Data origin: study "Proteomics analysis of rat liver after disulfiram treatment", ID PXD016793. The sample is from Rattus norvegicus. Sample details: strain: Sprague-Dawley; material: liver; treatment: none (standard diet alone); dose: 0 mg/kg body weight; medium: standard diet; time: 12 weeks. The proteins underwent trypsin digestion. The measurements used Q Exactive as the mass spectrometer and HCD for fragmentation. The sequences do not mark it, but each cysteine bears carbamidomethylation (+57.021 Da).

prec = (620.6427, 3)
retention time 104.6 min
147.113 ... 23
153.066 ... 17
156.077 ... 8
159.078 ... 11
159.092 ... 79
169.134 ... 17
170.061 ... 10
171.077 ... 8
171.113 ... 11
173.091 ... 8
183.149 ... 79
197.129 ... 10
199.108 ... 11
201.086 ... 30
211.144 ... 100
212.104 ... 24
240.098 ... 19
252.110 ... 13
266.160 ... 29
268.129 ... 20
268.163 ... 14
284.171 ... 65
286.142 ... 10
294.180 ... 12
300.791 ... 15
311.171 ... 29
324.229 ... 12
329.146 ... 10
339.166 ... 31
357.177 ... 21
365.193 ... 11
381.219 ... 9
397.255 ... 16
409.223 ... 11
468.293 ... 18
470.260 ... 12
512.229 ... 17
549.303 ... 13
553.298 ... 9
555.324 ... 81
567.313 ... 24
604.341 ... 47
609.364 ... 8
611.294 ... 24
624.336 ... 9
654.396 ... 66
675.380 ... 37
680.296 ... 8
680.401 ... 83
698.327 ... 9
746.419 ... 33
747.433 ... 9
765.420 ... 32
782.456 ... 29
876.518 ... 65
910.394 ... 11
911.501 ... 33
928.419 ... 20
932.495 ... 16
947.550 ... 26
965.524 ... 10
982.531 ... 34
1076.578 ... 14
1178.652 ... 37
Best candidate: HNIM(+15.99)VSTEWAAPNVFK, 99%
PTMs: oxidation on M4; Monoisotopic mass: 1858.9036 Da; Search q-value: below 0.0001; Source protein: Methanethiol oxidase (Selenbp1, Q8VIF7); Location: 196-211; Measured neutral mass: 1858.906 Da; Order not fixed by the main ion series: H1-N2, T7-E8, P12-N13
Ions assigned:
147.113: y1
159.092: imm(W)
197.129: y3²⁺
252.110: b2
294.180: y2
311.171: int(PNV)
365.193: b3
512.229: b4
604.341: y5
611.294: b5
675.380: y6
698.327: b6
746.419: y7
910.394: b8-H2O
928.419: b8
932.495: y8
Probably co-isolated: IPLPTSAPVAEQVSALHK (3+, m/z 620.02): b2 211.144, y2 284.171, b3 324.229, y3 397.255, y4 468.293, y5 555.324, b6 609.364, y6 654.396, b7 680.401, y7 782.456, b9 876.518, b10 947.550, y9 982.531, y11 1178.652